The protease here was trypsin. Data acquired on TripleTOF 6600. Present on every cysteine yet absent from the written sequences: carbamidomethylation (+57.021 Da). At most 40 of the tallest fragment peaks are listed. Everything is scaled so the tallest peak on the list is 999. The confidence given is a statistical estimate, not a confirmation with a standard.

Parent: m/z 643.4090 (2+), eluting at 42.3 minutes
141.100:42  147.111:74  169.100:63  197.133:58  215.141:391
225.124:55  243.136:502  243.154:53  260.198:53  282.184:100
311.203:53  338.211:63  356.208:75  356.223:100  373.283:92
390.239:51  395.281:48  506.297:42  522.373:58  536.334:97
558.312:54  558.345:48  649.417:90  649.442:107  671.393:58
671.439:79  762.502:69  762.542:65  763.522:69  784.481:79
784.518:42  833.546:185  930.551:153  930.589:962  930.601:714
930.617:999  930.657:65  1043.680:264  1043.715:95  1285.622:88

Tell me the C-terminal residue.
Residue: lysine (K).

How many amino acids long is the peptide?
Residues: 11.

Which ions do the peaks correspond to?
* 147.111 = y1
* 215.141 = a2
* 225.124 = b2-H2O
* 243.136 = b2
* 260.198 = y2
* 338.211 = b3-H2O
* 356.223 = b3
* 373.283 = y3
* 390.239 = internal LLY
* 506.297 = b5-H2O
* 536.334 = y4
* 649.417 = y5
* 762.502 = y6
* 833.546 = y7
* 930.601 = y8
* 1043.680 = y9

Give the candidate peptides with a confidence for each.
ELLPALLYLIK
Confidence in the match: firm, 99%
Alternatives: n/a

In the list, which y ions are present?
y1, y2, y3, y4, y5, y6, y7, y8 and y9.

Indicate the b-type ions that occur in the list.
b2 and b3.

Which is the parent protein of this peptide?
Importin subunit alpha (T265_03430, A0A074ZVZ8), residues 245 to 255 (other genes whose proteins hold it: 1).